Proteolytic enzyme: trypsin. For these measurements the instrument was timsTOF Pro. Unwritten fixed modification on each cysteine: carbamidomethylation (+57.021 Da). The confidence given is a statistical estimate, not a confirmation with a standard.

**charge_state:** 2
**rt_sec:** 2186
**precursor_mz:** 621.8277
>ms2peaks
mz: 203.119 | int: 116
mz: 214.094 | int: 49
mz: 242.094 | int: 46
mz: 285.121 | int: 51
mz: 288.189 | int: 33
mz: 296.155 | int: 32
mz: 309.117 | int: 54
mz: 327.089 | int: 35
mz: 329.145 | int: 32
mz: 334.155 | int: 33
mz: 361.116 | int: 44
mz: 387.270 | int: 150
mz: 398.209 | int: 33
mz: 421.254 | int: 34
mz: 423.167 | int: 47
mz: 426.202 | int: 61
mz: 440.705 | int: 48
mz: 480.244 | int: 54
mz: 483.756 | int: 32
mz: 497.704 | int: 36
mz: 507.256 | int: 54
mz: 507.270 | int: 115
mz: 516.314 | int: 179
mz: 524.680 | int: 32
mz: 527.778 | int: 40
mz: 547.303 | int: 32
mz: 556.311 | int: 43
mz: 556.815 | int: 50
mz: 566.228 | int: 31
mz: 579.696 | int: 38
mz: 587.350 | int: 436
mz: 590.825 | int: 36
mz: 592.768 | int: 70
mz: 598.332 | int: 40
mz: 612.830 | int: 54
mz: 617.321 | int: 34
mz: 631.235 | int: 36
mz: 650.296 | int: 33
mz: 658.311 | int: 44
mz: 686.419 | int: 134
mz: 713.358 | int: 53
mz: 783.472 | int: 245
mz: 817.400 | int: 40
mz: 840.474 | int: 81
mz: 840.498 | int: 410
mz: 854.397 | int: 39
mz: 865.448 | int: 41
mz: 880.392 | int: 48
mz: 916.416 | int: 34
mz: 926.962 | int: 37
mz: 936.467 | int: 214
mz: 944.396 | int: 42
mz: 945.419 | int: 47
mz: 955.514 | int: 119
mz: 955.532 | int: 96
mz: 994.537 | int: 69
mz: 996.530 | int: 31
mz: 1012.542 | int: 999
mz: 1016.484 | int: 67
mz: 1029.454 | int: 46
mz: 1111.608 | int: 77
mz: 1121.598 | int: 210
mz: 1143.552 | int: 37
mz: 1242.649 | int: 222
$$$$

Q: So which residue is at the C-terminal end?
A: R = arginine.

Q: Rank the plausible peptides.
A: {"MVGDGPVAEVLR": "very high, 99%"}

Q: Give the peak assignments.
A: y10 (1012.542) | y5 (587.350) | y8 (840.498) | y7 (783.472) | precursor (1242.649) | y4 (516.314) | y3 (387.270) | y6 (686.419) | y9 (955.514) | a2 (203.119) | y11 (1111.608) | y10-H2O (994.537) | precursor-H2O^2 (612.830) | y11^2+i (556.815) | y11^2 (556.311) | internal-VGDG (329.145) | y11-H2O^2 (547.303)

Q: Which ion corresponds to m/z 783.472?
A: At m/z 783.472 the ion is y7, which denotes the last 7 residues (PVAEVLR), charge 1+.

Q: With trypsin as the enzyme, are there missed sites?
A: Zero.